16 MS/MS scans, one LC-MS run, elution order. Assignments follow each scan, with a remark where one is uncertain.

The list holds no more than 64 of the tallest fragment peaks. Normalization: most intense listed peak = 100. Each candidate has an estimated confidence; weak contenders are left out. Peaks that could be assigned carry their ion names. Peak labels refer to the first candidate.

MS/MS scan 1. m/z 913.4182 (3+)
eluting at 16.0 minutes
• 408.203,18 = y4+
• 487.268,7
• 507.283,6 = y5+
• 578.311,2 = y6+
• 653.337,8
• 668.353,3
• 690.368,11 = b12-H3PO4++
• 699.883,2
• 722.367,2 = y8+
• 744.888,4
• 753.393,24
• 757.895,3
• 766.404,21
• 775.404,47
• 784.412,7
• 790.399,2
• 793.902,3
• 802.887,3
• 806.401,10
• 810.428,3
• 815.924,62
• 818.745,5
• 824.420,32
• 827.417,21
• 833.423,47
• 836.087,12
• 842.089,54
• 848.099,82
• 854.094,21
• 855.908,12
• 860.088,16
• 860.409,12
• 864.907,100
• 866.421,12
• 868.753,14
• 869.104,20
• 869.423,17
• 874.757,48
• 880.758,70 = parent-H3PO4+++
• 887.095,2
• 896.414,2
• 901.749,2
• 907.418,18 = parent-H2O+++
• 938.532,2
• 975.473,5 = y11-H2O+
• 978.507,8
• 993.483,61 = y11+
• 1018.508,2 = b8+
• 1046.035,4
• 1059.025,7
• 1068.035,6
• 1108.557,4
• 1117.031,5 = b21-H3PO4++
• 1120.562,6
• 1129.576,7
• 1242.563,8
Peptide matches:
* ERPVQS(+79.97)LKTSRDTS(+79.97)PSSGSAVSSSK (45%)
* ERPVQSLKTS(+79.97)RDTS(+79.97)PSSGSAVSSSK (20%)
* ERPVQSLKT(+79.97)SRDTS(+79.97)PSSGSAVSSSK (10%)
* another sequence or form (25%)
The doubt is over which residue is modified.

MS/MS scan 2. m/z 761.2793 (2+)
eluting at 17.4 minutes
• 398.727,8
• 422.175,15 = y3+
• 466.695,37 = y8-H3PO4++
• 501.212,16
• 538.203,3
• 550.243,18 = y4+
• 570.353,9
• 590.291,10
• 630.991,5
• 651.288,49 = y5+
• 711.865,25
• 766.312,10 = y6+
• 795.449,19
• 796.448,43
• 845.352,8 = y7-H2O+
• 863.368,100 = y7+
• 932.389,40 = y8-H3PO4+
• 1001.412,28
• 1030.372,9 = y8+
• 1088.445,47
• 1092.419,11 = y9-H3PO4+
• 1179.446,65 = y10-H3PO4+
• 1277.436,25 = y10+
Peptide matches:
* IMSC(+57.02)S(+79.97)PDTQC(+57.02)SR (99%)
Monoisotopic mass: 1520.5459 Da; Bonds covered: 7 of 11; Organism: Homo sapiens; Order taken from the database: I1-M2, S3-C4, C10-R12

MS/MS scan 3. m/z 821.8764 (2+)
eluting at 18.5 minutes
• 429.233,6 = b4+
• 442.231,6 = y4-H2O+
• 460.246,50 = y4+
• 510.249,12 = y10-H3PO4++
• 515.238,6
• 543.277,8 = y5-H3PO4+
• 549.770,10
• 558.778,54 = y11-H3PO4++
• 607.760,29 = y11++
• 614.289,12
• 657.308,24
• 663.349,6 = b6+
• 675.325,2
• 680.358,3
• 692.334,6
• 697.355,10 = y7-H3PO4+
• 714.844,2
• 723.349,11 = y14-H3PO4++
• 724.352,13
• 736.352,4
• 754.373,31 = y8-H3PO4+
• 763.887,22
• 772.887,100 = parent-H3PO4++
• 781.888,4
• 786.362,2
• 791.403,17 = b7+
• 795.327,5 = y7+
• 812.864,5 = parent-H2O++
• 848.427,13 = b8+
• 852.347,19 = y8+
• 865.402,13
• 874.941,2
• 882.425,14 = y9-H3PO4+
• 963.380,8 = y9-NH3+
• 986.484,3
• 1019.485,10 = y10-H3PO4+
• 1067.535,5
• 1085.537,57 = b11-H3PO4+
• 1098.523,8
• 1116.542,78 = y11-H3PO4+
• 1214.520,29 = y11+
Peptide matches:
* VSLEPHQGPGT(+79.97)PESK (98%)
Monoisotopic mass: 1641.7400 Da; Bonds covered: 5 of 14; Organism: Homo sapiens; Order taken from the database: V1-E4, P5-H6, P9-T11, P12-K15

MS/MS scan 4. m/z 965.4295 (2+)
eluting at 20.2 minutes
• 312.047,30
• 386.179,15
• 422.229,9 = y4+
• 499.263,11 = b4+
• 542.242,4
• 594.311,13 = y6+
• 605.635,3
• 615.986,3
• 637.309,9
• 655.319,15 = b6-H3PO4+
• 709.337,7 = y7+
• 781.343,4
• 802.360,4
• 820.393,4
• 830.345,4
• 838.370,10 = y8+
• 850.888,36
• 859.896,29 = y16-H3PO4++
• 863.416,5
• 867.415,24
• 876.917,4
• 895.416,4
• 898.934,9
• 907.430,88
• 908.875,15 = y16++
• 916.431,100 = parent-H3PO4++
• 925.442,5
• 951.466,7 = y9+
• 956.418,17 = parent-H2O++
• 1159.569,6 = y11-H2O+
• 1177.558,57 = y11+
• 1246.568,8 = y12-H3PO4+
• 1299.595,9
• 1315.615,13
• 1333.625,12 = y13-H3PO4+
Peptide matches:
* IPC(+57.02)KSS(+79.97)PELEDTATSSK (90%)
* IPC(+57.02)KS(+79.97)SPELEDTATSSK (10%)
The doubt is over which residue is modified.
Monoisotopic mass: 1928.8438 Da; Bonds covered: 8 of 16; Organism: Homo sapiens; Order taken from the database: P2-K4, S5-S6, P7-E8, T12-A13, T14-K17

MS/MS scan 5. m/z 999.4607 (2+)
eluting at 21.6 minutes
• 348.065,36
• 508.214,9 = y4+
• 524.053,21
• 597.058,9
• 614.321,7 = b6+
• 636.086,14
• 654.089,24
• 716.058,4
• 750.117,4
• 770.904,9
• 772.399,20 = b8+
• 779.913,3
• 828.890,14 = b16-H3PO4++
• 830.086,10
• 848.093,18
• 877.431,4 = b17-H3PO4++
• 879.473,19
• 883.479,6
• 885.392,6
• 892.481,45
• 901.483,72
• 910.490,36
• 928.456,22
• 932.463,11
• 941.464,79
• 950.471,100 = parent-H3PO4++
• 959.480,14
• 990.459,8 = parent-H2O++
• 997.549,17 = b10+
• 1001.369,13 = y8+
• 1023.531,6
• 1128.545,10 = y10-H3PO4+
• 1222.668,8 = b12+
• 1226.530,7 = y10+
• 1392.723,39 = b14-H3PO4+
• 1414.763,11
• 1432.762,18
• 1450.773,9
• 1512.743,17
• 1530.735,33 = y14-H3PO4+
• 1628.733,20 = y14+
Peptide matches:
* SGPKPFSAPKPQTS(+79.97)PS(+79.97)PK (85%)
* another sequence or form (15%)
Monoisotopic mass: 1996.9061 Da; Bonds covered: 6 of 17; Organism: Homo sapiens; Order taken from the database: S1-K4, P5-F6, S7-A8, P9-K10, P11-Q12, T13-S14, P15-K18

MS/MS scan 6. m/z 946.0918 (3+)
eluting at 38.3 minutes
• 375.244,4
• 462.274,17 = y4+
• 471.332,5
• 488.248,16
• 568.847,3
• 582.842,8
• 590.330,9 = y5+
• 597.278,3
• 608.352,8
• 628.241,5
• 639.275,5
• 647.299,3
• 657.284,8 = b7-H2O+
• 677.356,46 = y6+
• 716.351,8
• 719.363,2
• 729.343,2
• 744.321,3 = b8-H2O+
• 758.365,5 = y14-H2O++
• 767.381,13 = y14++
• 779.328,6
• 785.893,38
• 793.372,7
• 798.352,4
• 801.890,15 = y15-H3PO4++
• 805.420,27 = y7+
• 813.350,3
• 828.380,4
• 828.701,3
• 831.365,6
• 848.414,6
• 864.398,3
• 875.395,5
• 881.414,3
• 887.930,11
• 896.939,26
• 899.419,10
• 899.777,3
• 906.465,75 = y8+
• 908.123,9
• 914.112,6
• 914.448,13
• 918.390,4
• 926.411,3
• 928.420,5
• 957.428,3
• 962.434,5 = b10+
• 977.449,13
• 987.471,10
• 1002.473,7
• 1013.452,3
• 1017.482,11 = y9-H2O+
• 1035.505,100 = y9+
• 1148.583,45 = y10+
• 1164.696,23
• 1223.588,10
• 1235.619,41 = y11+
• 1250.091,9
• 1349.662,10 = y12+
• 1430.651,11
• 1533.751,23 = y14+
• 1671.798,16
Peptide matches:
* SQSSEGVSSLSSS(+79.97)PSNSLETQSQSLSR (75%)
* another sequence or form (25%)

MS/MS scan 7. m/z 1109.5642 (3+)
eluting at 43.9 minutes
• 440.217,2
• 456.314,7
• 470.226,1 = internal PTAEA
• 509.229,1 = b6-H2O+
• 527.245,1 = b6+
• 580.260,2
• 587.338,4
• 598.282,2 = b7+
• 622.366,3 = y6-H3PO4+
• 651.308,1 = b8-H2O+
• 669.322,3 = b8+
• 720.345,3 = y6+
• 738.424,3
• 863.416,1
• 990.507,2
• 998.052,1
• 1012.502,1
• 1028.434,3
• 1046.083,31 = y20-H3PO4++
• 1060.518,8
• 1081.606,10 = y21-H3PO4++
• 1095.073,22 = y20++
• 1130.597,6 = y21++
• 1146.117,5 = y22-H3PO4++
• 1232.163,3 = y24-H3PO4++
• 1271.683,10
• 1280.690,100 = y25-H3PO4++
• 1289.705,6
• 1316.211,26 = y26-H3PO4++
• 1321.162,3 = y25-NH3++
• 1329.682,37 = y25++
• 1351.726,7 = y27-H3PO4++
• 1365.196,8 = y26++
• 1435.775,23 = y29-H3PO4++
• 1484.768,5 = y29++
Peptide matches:
* ESAAPAAAPTAEAPPPSVVTRPEPQALPS(+79.97)PAIR (90%)
Monoisotopic mass: 3325.6708 Da; Bonds covered: 7 of 32; Organism: Homo sapiens; Order taken from the database: E1-A4, P5-A6, P9-E12, P14-L27, P28-R33

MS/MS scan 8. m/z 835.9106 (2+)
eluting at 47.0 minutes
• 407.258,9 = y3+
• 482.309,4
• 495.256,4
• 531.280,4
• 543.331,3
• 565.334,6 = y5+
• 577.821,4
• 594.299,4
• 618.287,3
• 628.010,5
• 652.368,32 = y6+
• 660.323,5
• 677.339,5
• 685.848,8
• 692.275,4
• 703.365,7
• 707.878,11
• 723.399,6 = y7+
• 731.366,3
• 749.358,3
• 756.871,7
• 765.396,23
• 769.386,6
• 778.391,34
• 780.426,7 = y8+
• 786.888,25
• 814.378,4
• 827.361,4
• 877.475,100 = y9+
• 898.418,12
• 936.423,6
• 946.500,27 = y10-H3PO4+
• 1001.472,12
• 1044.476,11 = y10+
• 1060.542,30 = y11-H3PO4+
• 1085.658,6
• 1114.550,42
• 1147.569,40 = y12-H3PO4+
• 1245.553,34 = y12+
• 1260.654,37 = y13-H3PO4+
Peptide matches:
* ALQLSNS(+79.97)PGASSAFLK (99%)
Monoisotopic mass: 1669.8077 Da; Bonds covered: 8 of 15; Organism: Homo sapiens; Order taken from the database: A1-L4, S5-N6, S12-A13, F14-K16

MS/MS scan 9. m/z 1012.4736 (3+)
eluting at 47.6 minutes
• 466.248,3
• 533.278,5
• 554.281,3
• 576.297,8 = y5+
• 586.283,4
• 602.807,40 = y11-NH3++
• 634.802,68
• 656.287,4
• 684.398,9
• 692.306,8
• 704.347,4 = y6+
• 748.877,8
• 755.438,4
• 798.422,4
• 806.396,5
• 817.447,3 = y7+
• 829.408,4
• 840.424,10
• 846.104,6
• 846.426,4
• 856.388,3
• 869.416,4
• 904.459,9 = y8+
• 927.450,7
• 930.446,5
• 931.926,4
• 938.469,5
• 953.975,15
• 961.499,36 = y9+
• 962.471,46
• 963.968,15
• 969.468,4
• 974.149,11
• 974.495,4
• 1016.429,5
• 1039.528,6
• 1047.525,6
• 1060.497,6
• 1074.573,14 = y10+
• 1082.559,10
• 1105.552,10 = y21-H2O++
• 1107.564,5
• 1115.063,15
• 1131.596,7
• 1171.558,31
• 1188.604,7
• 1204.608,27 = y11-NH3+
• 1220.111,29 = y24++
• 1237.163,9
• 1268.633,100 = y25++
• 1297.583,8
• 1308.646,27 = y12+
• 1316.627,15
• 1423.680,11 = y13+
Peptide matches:
* TGSSS(+79.97)PPGGPPKPGSQLDSM(+15.99)LGSLQSDLNK (50%)
* TGS(+79.97)SSPPGGPPKPGSQLDSM(+15.99)LGSLQSDLNK (15%)
* TGSS(+79.97)SPPGGPPKPGSQLDSM(+15.99)LGSLQSDLNK (15%)
* T(+79.97)GSSSPPGGPPKPGSQLDSM(+15.99)LGSLQSDLNK (10%)
The doubt is over which residue is modified.
Organism: Homo sapiens

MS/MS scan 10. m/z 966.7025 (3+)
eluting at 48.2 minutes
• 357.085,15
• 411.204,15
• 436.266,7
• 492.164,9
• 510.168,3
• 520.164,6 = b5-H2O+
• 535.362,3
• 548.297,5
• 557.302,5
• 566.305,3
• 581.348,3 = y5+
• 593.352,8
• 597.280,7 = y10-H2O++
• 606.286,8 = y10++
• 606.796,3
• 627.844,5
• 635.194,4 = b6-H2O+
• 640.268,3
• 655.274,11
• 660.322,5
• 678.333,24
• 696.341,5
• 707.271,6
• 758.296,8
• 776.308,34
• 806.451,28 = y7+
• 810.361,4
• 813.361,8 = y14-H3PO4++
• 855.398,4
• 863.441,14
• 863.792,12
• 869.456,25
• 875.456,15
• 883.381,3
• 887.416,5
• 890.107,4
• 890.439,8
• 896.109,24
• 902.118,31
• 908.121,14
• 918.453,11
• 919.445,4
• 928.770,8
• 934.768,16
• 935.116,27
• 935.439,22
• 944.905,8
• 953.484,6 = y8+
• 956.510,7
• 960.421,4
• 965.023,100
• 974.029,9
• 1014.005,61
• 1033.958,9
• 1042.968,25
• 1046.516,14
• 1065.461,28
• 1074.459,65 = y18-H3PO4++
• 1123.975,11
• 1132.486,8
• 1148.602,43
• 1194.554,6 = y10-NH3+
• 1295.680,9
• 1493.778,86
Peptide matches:
* DGDSYDPYDFS(+79.97)DTEEEM(+15.99)PQVHTPK (55%)
* DGDSYDPYDFSDT(+79.97)EEEM(+15.99)PQVHTPK (30%)
The doubt is over which residue is modified.
Organism: Homo sapiens

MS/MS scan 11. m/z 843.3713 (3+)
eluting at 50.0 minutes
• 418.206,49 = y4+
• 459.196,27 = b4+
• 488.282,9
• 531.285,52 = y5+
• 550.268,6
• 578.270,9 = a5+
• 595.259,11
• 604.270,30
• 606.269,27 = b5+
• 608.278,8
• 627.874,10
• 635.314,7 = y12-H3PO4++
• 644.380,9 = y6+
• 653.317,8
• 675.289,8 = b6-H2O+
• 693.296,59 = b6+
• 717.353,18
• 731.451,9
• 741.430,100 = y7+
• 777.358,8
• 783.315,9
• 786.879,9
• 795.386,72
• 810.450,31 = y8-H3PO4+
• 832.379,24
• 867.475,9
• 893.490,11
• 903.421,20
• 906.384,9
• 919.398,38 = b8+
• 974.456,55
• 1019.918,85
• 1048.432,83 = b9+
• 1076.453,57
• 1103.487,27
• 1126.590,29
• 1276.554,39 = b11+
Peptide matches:
* ASYHFSPEELDENTS(+79.97)PLLGDAR (95%)
Monoisotopic mass: 2527.0904 Da; Bonds covered: 10 of 21; Organism: Homo sapiens; Order taken from the database: A1-H4, P7-E8, L10-D11, E12-S15, G19-R22

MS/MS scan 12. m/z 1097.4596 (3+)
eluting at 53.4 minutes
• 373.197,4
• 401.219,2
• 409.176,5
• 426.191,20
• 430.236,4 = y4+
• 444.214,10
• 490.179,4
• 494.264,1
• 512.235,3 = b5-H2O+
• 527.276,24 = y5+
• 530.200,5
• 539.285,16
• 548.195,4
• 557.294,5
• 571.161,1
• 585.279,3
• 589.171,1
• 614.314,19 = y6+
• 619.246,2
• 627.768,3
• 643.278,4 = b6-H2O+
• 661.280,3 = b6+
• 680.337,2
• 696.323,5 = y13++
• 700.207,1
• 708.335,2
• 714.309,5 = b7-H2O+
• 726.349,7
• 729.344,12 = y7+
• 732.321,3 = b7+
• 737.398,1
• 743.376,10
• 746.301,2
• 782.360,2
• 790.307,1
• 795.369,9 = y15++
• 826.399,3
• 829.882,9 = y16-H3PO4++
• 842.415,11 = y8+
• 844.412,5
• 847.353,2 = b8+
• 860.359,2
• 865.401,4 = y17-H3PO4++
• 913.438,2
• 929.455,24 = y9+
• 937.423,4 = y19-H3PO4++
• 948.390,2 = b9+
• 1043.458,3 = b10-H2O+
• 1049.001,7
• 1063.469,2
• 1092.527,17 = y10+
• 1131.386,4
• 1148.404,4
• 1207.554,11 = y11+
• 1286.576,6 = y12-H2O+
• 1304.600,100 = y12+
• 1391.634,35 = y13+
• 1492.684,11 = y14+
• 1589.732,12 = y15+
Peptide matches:
* ALSEEMADTLEEGSAS(+79.97)PTSPDYSLDSPGPEK (90%)
Monoisotopic mass: 3289.3745 Da; Bonds covered: 16 of 30; Organism: Homo sapiens; Order taken from the database: A1-M6, L10-S16, G28-K31

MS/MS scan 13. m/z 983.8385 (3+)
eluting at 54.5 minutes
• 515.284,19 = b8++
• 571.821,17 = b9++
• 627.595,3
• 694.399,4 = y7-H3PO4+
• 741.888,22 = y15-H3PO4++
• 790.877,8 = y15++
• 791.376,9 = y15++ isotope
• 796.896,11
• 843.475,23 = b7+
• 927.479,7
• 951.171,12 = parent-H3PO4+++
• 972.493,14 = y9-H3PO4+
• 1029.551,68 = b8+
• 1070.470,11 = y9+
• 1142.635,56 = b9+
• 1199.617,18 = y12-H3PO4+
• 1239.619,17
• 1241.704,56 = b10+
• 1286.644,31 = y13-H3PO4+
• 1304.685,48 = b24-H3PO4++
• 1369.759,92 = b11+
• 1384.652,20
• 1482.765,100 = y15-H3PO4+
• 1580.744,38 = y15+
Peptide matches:
* LIRPEYAWIVQPVSGAVYDRPGAS(+79.97)PK (90%)
Monoisotopic mass: 2948.4950 Da; Bonds covered: 6 of 25; Organism: Homo sapiens; Order taken from the database: L1-A7, P12-V17, Y18-K26

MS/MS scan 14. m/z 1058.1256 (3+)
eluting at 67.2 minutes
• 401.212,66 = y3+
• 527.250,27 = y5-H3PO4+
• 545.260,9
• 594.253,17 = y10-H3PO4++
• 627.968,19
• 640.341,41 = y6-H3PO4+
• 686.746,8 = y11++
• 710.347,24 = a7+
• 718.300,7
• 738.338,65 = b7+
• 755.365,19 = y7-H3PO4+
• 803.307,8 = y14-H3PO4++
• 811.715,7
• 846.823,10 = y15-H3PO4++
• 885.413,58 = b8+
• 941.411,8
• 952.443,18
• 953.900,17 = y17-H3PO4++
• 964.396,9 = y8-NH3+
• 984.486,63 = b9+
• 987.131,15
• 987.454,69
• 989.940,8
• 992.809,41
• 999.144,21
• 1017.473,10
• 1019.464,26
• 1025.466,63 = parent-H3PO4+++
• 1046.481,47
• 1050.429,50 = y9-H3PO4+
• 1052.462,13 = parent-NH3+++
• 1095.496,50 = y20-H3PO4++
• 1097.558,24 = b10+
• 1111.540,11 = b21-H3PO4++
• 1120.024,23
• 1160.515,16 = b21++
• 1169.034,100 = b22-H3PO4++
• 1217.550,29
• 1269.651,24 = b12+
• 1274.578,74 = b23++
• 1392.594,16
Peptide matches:
* DSLLDGHFVLATLSDTDSHS(+79.97)QDLGS(+79.97)PER (90%)
* DSLLDGHFVLATLSDTDS(+79.97)HSQDLGS(+79.97)PER (5%)
The doubt is over which residue is modified.
Monoisotopic mass: 3171.3435 Da; Bonds covered: 9 of 27; Organism: Homo sapiens; Order taken from the database: D1-H7, A11-T12, L13-D17, S18-Q21, D22-L23, G24-S25, P26-R28

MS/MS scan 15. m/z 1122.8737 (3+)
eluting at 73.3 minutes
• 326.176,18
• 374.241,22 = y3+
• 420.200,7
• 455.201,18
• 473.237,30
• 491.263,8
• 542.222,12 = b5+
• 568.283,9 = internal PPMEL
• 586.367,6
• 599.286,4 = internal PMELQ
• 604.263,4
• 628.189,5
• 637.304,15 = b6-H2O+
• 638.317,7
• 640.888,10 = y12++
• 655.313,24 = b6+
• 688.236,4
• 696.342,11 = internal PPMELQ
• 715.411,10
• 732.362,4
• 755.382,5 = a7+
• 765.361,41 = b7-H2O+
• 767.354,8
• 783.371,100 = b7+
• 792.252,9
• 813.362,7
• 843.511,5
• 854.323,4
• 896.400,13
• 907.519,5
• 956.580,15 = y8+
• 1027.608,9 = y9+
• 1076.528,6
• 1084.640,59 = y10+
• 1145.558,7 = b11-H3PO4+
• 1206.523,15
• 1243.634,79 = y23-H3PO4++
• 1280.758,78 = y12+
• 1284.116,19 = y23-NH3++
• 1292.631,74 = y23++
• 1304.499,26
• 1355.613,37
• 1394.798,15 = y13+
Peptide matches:
* SPPMELQPPVS(+79.97)PQQSEC(+57.02)NPVGALQELVVQK (60%)
* SPPMELQPPVSPQQS(+79.97)EC(+57.02)NPVGALQELVVQK (25%)
The doubt is over which residue is modified.
Organism: Homo sapiens

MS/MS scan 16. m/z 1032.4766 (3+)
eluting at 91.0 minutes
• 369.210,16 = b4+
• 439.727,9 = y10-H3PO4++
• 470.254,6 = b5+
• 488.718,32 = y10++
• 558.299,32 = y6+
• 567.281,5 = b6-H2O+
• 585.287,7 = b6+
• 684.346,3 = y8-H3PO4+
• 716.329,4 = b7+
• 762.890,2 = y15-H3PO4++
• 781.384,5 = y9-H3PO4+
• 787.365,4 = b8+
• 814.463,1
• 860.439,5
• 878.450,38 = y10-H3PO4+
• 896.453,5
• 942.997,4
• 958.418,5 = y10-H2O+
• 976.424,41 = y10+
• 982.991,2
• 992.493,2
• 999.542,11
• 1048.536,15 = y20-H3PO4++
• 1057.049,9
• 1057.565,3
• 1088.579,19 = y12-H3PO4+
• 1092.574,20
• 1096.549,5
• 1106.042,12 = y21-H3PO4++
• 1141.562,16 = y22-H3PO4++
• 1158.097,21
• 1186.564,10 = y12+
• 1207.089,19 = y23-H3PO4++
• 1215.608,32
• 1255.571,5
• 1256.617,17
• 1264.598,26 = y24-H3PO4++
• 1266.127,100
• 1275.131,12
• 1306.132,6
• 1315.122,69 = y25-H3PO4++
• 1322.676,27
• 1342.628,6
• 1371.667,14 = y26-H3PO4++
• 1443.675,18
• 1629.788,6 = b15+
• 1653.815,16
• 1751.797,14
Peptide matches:
* (+42.01)-AAAITDMADLEELSRLS(+79.97)PLPPGS(+79.97)PGSAAR (95%)
Monoisotopic mass: 3094.4083 Da; Bonds covered: 9 of 28; Organism: Homo sapiens; Order taken from the database: A1-I4, D9-R15, L16-S17, P18-L19, P20-S23, P24-R29

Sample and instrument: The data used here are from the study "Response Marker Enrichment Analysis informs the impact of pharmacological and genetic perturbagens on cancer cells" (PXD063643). The material is from Homo sapiens. Experimental condition: strain: P31/FUJ; material: acute myeloid leukaemia cell line cells; health: acute myeloid leukaemia; extract: phosphopeptide enrichment (TiO2). Enzyme used for proteolysis: trypsin. Acquisition was done on Q Exactive.